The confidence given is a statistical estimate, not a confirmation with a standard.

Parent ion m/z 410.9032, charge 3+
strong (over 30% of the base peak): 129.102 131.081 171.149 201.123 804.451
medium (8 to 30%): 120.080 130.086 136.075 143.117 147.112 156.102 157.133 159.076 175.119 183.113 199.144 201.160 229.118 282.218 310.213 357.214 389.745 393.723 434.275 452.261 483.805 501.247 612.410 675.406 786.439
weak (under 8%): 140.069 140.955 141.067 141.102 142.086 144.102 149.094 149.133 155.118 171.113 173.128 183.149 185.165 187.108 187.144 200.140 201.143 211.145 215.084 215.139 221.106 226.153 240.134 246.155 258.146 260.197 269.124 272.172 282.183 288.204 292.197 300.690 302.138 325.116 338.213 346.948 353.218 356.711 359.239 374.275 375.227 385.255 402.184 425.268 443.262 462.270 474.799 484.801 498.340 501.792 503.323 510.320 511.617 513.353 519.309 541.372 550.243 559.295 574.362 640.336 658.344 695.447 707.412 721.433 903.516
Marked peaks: y1 +K (147.112), y3 +KV (374.275), y4 +E (503.323), y5 +A (574.362), y6 +T (675.406), y7 +E (804.451), y8 +V (903.516), y8^2+ (452.261), y9^2+ +V (501.792), b2 +DI (229.118), y1-H2O (129.102), y1-NH3 (130.086), y7-H2O (786.439), y7-H2O^2+ (393.723), y8-H2O^2+ (443.262), a2 (201.123), int. EKV (357.214)
Candidate sequences:
- DIVVETAEKVK, 99%
Modifications: none | Bond coverage: 8 of 10 | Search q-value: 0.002 | Protein's organism: [Clostridium] asparagiforme | Measured neutral mass: 1229.688 Da | Order taken from the database: D1-I2, K9-V10

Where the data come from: Sample conditions: material: cell lysate; treatment: vehicle (DMSO); time: 4 h. Cleavage enzyme: trypsin. The peptides were measured on Orbitrap Fusion.